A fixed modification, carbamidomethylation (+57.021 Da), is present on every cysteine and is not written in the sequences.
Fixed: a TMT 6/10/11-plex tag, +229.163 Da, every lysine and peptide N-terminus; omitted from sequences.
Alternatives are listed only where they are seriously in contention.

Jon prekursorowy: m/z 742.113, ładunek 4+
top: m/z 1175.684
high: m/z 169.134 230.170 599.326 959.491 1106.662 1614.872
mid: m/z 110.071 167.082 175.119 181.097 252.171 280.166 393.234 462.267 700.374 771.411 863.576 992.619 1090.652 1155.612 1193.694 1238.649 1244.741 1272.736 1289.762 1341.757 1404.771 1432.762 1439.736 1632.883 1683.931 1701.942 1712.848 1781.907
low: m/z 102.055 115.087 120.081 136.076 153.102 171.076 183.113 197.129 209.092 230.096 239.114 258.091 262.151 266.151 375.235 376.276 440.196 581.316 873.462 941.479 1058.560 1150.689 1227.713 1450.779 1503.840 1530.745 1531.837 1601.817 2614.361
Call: YIKENS[Phospho]PCVT[Phospho]PVSTATHSLSR - secure
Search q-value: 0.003
Explained peaks: [(102.055, "imm E"), (110.071, "imm H"), (136.076, "imm Y"), (169.134, "int(PV-CO)"), (175.119, "y1"), (197.129, "int(PV)"), (230.096, "int(PC-CO)"), (230.170, "cleaved tag"), (239.114, "int(TH)"), (258.091, "int(PC)"), (262.151, "y2"), (375.235, "y3"), (393.234, "b1"), (462.267, "y4"), (581.316, "y5-H2O"), (599.326, "y5"), (700.374, "y6"), (771.411, "y7"), (863.576, "b3"), (941.479, "y9-H2O"), (959.491, "y9"), (992.619, "b4"), (1058.560, "y10"), (1106.662, "b5"), (1155.612, "y11"), (1175.684, "b6-H3PO4"), (1238.649, "y12-H3PO4"), (1272.736, "b7-H3PO4"), (1432.762, "b8-H3PO4"), (1530.745, "b8"), (1531.837, "b9-H3PO4"), (1712.848, "b10-H3PO4")]

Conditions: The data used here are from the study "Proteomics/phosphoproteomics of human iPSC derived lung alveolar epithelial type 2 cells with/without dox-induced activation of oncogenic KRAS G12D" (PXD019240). The analysed material came from Homo sapiens. Recorded for this sample: strain: iPSC line with NKX2-1 GFP and SFTPC tdTomato reporters; material: iPSC-derived alveolar epithelial type 2 cells; genotype: doxycycline-inducible KRAS G12D in AAVS1; extract: phosphopeptide enrichment; tmt mix: doxycycline vs vehicle. The proteins had been digested by trypsin. Spectra were acquired on Q Exactive HF-X. Fragments with a clear isotope pattern were recalculated as singly charged ions.